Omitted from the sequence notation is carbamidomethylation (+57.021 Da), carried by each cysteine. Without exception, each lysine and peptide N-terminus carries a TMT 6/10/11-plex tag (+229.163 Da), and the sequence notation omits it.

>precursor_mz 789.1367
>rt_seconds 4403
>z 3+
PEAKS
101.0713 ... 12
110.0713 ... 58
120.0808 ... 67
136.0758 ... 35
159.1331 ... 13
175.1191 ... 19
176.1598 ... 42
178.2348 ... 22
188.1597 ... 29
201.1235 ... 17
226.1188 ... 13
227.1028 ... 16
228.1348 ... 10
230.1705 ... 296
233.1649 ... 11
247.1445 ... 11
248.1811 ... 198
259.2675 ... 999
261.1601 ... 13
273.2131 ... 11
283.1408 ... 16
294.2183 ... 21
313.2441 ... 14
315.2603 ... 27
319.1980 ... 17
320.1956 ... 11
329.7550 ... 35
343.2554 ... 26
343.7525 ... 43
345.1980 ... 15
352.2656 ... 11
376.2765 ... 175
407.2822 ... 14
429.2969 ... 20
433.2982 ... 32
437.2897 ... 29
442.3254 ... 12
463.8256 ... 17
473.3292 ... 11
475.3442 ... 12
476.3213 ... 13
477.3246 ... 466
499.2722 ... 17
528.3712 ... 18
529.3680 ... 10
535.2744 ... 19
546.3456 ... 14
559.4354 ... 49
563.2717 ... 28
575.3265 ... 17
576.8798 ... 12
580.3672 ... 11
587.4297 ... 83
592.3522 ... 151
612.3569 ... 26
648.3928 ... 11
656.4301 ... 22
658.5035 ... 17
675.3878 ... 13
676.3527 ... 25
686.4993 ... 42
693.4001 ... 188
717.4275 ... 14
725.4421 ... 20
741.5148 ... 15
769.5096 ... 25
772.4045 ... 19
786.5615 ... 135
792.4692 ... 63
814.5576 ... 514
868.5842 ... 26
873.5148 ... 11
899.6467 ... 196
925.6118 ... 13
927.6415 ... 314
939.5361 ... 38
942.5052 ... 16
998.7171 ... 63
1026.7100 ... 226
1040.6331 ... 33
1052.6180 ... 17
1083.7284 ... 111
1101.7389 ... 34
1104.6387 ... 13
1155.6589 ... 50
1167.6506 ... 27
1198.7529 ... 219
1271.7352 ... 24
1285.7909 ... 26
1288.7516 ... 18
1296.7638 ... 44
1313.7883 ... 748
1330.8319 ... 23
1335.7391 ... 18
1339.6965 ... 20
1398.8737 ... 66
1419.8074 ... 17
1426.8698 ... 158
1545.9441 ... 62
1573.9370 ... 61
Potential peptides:
#1 KVQLVGDDLFVTN[+0.9840]TK, confident, 99%
Mods: deamidation on N13; Monoisotopic mass: 2364.3873 Da; Matched intensity: 67%; Bond coverage: 14 of 14; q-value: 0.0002; From protein: Enolase (eno, P37869); Organism: Bacillus subtilis; Measured neutral mass: 2364.388 Da
Marked peaks: immonium Q (101.0713), immonium F (120.0808), int VT (201.1235), int VQ (228.1348), tag ion (230.1705), int LF-CO (233.1649), int FV (247.1445), int LF (261.1601), b1^2+ (294.2183), b2^2+ (343.7525), y1 (376.2765), y2 (477.3246), a1 (559.4354), y3-NH3 (575.3265), b1 (587.4297), y3 (592.3522), b8-H2O^2+ (648.3928), a2 (658.5035), y4-H2O (675.3878), b2 (686.4993), y4 (693.4001), a3 (786.5615), y5 (792.4692), b3 (814.5576), a4 (899.6467), b4 (927.6415), y6 (939.5361), a5 (998.7171), b5 (1026.7100), y7 (1052.6180), b6 (1083.7284), y8 (1167.6506), b7 (1198.7529), a8 (1285.7909), b8-NH3 (1296.7638), b8 (1313.7883), y10 (1339.6965), a9 (1398.8737), b9 (1426.8698), a10 (1545.9441), b10 (1573.9370)

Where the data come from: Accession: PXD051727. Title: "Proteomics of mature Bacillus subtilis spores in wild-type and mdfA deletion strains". The sample was taken from Bacillus subtilis PY79. Conditions of this sample: strain: PY79; material: mature spores; extract: high pH reversed-phase peptide fraction; fraction: 5. Proteolysis: trypsin. Spectrometer: Orbitrap Fusion.